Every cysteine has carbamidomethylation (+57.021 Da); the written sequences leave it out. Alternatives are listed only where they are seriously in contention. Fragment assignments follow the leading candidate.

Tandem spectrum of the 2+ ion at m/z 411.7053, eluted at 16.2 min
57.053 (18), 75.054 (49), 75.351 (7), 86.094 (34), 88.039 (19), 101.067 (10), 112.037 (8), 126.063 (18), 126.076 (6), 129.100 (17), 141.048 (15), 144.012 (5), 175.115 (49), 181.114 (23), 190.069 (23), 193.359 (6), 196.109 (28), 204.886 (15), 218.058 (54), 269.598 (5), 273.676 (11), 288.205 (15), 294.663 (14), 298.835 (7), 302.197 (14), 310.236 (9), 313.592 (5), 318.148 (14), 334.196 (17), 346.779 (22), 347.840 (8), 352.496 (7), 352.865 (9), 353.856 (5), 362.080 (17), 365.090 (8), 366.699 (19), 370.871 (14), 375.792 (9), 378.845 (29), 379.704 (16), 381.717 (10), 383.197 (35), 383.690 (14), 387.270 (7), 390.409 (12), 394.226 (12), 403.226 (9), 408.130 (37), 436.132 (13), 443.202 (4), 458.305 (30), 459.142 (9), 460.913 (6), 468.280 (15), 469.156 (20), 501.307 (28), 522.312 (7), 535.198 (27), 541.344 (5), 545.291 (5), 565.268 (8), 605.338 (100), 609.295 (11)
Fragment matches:
288.21: y2
387.27: y3
458.31: y4
605.34: y5
383.20: y6^2+
218.06: b2
365.09: b3
436.13: b4
535.20: b5
541.34: y5-64
294.66: y5-17^2+
379.70: p-64^2+
318.15: internal-M[Oxidation]AV
86.09: imm(L/I)
Putative IDs:
  GCM[Oxidation]AVIR [0.98]
Modifications: oxidation on M3 | Error: +8.8 ppm | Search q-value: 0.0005 | Taxon: Haloferax mediterranei | Order not shown by the fragments: I6-R7

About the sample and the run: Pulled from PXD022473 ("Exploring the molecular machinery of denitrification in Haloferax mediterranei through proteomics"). Taxon: Haloferax mediterranei ATCC 33500. The sample: strain: R-4 (ATCC 33500); material: membrane fraction (detergent micelles); genotype: wild type; treatment: anaerobic with 50 mM nitrate (denitrifying); time: 6 days anaerobic incubation; medium: 20% salt water with 0.5% yeast extract; extract: Triton X-100 solubilised membrane proteins; method: reversed-phase peptide LC, positive ESI QTOF, Auto MS/MS. Digestion protease: trypsin. Fragmentation was carried out by CID.